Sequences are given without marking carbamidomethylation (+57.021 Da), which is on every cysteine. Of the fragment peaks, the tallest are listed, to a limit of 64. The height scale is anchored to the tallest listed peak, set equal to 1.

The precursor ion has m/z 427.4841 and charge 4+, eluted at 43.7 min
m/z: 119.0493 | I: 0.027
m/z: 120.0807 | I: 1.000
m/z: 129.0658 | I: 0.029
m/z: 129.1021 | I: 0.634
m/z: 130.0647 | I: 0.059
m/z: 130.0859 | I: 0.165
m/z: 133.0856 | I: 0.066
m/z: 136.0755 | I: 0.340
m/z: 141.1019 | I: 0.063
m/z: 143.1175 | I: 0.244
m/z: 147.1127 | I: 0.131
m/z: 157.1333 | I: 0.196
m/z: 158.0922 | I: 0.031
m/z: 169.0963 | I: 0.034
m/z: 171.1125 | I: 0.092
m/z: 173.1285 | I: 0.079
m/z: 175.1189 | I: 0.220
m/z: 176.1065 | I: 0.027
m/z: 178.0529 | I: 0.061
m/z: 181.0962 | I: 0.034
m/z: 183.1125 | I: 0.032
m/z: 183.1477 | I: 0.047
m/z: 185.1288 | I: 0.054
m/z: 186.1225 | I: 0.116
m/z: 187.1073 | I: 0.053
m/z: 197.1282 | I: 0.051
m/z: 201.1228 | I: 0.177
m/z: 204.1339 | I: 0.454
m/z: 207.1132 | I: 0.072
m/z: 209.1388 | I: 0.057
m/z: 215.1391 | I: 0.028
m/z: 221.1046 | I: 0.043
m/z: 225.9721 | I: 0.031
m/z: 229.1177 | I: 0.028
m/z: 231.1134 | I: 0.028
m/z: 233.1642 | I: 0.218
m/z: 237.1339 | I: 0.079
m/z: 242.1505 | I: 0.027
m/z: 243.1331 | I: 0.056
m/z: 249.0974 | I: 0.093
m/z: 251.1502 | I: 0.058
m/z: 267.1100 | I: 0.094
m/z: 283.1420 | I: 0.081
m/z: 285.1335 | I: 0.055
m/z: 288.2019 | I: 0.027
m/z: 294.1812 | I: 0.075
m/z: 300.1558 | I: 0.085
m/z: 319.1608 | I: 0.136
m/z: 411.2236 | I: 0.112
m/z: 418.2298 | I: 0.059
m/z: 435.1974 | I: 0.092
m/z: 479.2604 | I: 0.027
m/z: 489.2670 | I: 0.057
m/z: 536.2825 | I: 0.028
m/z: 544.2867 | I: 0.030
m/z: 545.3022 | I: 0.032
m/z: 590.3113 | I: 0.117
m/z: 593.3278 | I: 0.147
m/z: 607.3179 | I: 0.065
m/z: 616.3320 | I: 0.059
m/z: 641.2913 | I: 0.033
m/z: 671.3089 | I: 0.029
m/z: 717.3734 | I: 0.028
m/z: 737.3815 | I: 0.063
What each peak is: y1 +K = 147.1127, y2 +G = 204.1339, y3 +D = 319.1608, y4 +V = 418.2298, y5 +A = 489.2670, y6 +T = 590.3113, y7 +F = 737.3815, b2 +LA = 185.1288, b3 +G = 242.1505, y1-H2O = 129.1021, y1-NH3 = 130.0859, y2-H2O = 186.1225, y2-NH3 = 187.1073, a2 = 157.1333, GLE internal = 300.1558, LEHV internal = 479.2604, immonium F = 120.0807
Leading candidate: LAGLEHVLHFTAVDGK (99%)
Bonds covered: 9 of 15
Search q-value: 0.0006
Protein's organism: Xenopus laevis

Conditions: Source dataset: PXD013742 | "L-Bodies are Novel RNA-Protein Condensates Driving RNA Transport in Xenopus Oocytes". The analysed material came from Xenopus laevis. The study isolates L-bodies, RNA-protein condensates involved in RNA localization in Xenopus oocytes, and characterizes their proteome. Cross-linked stage II oocyte lysate was separated by size-exclusion chromatography, and void-volume fraction pools were immunoprecipitated with antibodies against an hnRNP protein or Staufen, or with control IgG, for LC-MS/MS. The sample: material: oocyte lysate, cross-linked, size-exclusion void-volume fractions; time: stage II oocyte. Peptides were produced with trypsin as the protease. Analysis was carried out on Q Exactive.